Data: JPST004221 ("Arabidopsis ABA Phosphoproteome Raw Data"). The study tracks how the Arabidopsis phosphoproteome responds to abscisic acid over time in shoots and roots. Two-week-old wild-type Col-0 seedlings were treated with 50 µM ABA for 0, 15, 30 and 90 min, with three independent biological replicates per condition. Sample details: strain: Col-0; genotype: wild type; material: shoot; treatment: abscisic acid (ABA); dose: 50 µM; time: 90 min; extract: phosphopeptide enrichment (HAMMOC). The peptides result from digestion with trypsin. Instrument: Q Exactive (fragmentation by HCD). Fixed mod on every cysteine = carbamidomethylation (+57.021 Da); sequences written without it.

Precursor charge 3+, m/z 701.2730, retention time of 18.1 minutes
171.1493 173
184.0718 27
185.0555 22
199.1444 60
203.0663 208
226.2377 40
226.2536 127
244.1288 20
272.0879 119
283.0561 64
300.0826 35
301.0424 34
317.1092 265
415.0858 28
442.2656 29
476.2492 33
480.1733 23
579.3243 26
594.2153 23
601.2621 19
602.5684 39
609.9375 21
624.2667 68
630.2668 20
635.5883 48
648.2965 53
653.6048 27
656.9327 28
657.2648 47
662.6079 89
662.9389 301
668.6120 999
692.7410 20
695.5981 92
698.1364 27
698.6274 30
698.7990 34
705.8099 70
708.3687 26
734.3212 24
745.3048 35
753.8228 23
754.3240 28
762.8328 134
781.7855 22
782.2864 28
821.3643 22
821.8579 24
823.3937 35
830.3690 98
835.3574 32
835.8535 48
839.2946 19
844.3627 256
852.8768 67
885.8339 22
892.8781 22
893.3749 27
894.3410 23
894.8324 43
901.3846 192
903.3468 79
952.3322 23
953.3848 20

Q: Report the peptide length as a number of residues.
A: The peptide has 18 residues.

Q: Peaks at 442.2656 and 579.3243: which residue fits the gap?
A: Difference 137.0587, in line with histidine (H) (residue mass 137.0589).

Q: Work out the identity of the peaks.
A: 301.0424 y(2)+, 415.0858 y(3)+, 952.3322 y(16)++, 199.1444 b(2)+, 442.2656 b(4)+, 579.3243 b(5)+, 708.3687 b(6)+, 823.3937 b(7)+, 476.2492 b(8)++, 648.2965 b(11)++, 705.8099 b(12)++, 734.3212 b(13)++, 762.8328 b(14)++, 844.3627 b(15)++, 901.3846 b(16)++, 203.0663 y(2)-H3PO4+, 317.1092 y(3)-H3PO4+, 480.1733 y(4)-H3PO4+, 594.2153 y(6)-H3PO4+, 781.7855 y(14)-H3PO4++, 839.2946 y(15)-H3PO4++, 903.3468 y(16)-H3PO4++, 753.8228 b(14)-H2O++, 754.3240 b(14)-NH3++, 835.3574 b(15)-H2O++, 835.8535 b(15)-NH3++, 892.8781 b(16)-NH3++, 171.1493 a(2)+, 668.6120 precursor-H3PO4+++, 695.5981 precursor-NH3+++, 244.1288 internal KD, 782.2864 y(14)-H3PO4++ iso1, 893.3749 b(16)-NH3++ iso1

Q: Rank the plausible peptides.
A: VVKDHEDKDNDDGGYNS[Phospho]D (prob. 0.99)

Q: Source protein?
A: Thioredoxin superfamily protein (At5g14240, Q9LYA5), residues 239 to 256.